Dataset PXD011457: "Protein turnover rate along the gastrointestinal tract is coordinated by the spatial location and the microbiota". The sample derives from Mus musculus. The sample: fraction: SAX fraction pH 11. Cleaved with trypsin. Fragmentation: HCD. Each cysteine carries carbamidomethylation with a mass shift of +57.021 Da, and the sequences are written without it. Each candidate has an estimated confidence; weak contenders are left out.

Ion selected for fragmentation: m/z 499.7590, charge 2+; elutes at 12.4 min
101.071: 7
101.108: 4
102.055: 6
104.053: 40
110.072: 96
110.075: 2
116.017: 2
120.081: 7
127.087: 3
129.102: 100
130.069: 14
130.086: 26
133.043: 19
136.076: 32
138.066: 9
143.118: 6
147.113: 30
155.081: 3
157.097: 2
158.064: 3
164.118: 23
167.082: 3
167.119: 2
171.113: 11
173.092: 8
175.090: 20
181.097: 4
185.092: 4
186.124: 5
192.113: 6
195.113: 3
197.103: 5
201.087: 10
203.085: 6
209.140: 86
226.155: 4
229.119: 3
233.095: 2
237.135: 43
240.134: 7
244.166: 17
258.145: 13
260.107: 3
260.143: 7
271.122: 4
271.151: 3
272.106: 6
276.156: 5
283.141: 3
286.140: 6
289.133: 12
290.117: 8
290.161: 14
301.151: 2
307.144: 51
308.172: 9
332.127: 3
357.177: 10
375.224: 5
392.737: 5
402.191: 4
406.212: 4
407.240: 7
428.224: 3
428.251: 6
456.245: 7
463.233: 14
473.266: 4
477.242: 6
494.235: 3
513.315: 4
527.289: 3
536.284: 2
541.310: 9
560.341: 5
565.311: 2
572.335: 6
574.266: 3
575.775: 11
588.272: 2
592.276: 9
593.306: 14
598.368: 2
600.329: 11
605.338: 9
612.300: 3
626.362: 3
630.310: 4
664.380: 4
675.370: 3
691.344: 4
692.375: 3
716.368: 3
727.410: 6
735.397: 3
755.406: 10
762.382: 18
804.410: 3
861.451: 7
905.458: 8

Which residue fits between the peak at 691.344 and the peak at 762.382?
The peaks are 71.038 apart, matching alanine (A) with residue mass 71.037.

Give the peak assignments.
147.113	y1 +K
307.144	y2 +C
406.212	y3 +V
463.233	y4 +G
592.276	y5 +E
691.344	y6 +V
762.382	y7 +A
861.451	y8 +V
237.135	b2 +HV
308.172	b3 +A
407.240	b4 +V
536.284	b5 +E
593.306	b6 +G
692.375	b7 +V
129.102	y1-H2O
130.086	y1-NH3
289.133	y2-H2O
290.117	y2-NH3
574.266	y5-H2O
290.161	b3-H2O
209.140	a2
565.311	a6
664.380	a7
143.118	internal VA-CO
157.097	internal GV
171.113	internal VA
229.119	internal VE
260.107	internal VC
286.140	internal VEG
357.177	internal AVEG
101.108	immonium K
102.055	immonium E
110.072	immonium H
133.043	immonium C(cam)

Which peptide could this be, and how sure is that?
HVAVEGVCK
Confidence: very high
Other candidates: none

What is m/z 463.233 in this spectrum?
What appears at m/z 463.233 is y4, namely the last 4 residues (GVCK), charge 1+.

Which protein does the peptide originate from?
Proprotein convertase subtilisin/kexin type 5 (Pcsk5, Q04592), residues 1343 to 1351.

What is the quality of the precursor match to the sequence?
Theory gives m/z 499.7580; the error is then +1.9 ppm.

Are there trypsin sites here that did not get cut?
No site was missed.